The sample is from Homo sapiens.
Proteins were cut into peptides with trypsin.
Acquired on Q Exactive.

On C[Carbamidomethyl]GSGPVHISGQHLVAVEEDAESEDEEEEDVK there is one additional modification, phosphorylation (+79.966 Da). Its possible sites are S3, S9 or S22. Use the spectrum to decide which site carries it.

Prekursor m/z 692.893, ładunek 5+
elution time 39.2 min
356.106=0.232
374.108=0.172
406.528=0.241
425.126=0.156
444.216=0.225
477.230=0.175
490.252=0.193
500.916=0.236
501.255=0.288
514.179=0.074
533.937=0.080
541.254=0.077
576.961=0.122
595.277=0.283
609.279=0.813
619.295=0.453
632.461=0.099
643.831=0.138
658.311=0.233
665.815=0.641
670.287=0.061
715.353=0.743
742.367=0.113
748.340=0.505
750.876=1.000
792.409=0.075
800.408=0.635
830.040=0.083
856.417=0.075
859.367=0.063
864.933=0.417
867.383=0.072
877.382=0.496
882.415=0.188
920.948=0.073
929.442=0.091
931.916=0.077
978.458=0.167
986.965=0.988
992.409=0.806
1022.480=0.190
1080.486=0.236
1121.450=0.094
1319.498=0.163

The modification is assigned to S22: C[Carbamidomethyl]GSGPVHISGQHLVAVEEDAES[Phospho]EDEEEEDVK. The ions b12(2+) at 609.279, b15(2+) at 750.876 and b19(2+) at 986.965 fit S22 and not S9. The ion evidence from b12(2+) at 609.279, b15(2+) at 750.876 and b19(2+) at 986.965 matches a modified S22 and not a modification on S3.

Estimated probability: 0.99
What each peak is: 490.252 = y4, 619.295 = y5, 748.340 = y6, 877.382 = y7, 992.409 = y8, 1121.450 = y9, 1080.486 = b11, 609.279 = b12(2+), 406.528 = b12(3+), 665.815 = b13(2+), 444.216 = b13(3+), 715.353 = b14(2+), 477.230 = b14(3+), 750.876 = b15(2+), 500.916 = b15(3+), 800.408 = b16(2+), 533.937 = b16(3+), 864.933 = b17(2+), 576.961 = b17(3+), 929.442 = b18(2+), 986.965 = b19(2+), 658.311 = b19(3+), 1022.480 = b20(2+), 859.367 = y7-H2O, 1319.498 = y11-H3PO4, 742.367 = b15-NH3(2+), 856.417 = b17-NH3(2+), 920.948 = b18-NH3(2+), 978.458 = b19-NH3(2+), 501.255 = b15(3+)+i